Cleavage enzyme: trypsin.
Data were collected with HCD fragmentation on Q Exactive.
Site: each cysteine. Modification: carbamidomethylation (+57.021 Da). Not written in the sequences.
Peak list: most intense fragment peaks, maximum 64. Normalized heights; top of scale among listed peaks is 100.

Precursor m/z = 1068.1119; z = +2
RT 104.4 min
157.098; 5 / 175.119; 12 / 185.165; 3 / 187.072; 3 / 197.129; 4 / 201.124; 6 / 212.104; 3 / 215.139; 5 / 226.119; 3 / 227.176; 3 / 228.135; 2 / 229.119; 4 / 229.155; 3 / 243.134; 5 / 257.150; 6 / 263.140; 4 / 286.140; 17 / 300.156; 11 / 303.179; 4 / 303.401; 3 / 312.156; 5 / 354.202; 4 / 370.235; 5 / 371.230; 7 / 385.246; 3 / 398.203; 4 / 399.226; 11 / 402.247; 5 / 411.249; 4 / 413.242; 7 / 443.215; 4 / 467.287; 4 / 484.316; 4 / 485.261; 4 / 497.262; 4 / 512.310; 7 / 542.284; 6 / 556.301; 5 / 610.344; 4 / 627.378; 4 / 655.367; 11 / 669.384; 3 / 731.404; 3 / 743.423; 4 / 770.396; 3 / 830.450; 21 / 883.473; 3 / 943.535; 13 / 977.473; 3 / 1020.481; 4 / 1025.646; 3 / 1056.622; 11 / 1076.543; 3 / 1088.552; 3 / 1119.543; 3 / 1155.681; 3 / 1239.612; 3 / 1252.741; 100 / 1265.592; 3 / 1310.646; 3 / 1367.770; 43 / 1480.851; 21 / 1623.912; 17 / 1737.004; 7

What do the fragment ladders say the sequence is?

The precursor ion (m/z 1068.1119, charge 2+) has a neutral mass of 2134.209 Da.

y ladder from the C-terminus, baseline water + proton = 19.018:
y1 175.119: +156.101 = R
y2 303.179: +128.060 = Q
y3 402.247: +99.068 = V
y? 743.423: +341.176 = an unassigned stretch
y? 830.450: +87.027 = S
y? 943.535: +113.085 = L/I
y? 1056.622: +113.087 = L/I
y? 1155.681: +99.059 = V
y? 1252.741: +97.060 = P
y? 1367.770: +115.029 = D
y? 1480.851: +113.081 = L/I
y? 1623.912: +143.061 = E(+14.02)
y? 1737.004: +113.092 = L/I
Last y ion to whole peptide (MH+): 398.21 = an unassigned stretch

In the b series, reading runs from the N-terminus and begins at a proton (1.007):
b? 157.098: +156.091 = a gap (could be R, or G + V, in either order)
b? 286.140: +129.042 = E
b? 399.226: +113.086 = L/I
b? 512.310: +113.084 = L/I
b? 655.367: +143.057 = E(+14.02)
b? 883.473: +228.106 = a gap (could be D + L/I, or E + V, or M + P, in either order)

What the steps support is [gap 156.091]ELLE(+14.02)LDPVLLS[gap 341.176]VQR; they leave the rest open. Any L could be I.

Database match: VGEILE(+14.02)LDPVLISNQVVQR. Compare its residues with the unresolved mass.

156.091: VG, 156.090 by calculation
341.176: NQV, 341.170 by calculation
Peptide mass: 2134.200 Da (calculated).

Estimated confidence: 90%
Peak labels: 157.098 b2, 175.119 y1, 187.072 int(GE), 197.129 int(PV), 201.124 int(IS), 215.139 int(EI-CO), 227.176 int(IL), 228.135 int(QV), 229.119 int(LD), 229.155 int(LE(+14.02)-CO), 243.134 int(EI), 257.150 int(LE(+14.02)), 286.140 b3, 300.156 int(GEI), 303.179 y2, 312.156 int(DPV), 370.235 int(ILE(+14.02)), 371.230 a4, 399.226 b4, 402.247 y3, 413.242 int(GEIL), 484.316 a5, 485.261 int(LE(+14.02)LD), 512.310 b5, 627.378 a6, 655.367 b6, 743.423 y6, 830.450 y7, 883.473 b8, 943.535 y8, 1056.622 y9, 1155.681 y10, 1252.741 y11, 1367.770 y12, 1480.851 y13, 1623.912 y14, 1737.004 y15